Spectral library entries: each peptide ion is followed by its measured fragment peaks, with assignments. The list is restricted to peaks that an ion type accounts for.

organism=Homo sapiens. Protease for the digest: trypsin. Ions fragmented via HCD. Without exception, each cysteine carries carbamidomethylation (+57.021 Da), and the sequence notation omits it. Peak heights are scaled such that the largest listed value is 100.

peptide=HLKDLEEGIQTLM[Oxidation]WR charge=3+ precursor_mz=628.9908
[110.072 19](imm H) [175.119 15](y1) [251.150 24](b2) [361.196 30](y2) [416.709 35](y6-H2O^2) [461.733 45](b8^2)
[508.237 29](y3) [621.316 34](y4) [658.364 45](y5-CH4SO) [722.360 75](y5) [736.397 22](b6) [786.422 65](y6-CH4SO)
[833.400 23](y6-NH3) [850.420 100](y6) [922.458 40](b8) [1035.549 23](b9)
Confidence: 0.99

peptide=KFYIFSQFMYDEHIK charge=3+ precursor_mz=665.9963
[120.082 94](imm F) [129.103 42](y1-H2O) [130.087 8](y1-NH3) [136.076 22](imm Y) [147.114 10](y1) [216.099 11](internal-SQ)
[260.198 10](y2) [276.171 7](b2) [283.144 7](internal-FY-CO) [311.141 11](internal-FY) [363.168 7](internal-FSQ) [382.140 6](internal-DEH)
[397.257 12](y3) [424.226 7](internal-FYI) [508.293 7](y4-H2O) [526.302 17](y4) [545.202 7](internal-YDEH) [552.320 34](b4)
[641.327 35](y5) [699.390 20](b5) [804.391 100](y6) [914.480 41](b7) [935.433 50](y7) [1061.544 24](b8)
[1082.504 30](y8) [1192.582 6](b9)
Confidence: 0.99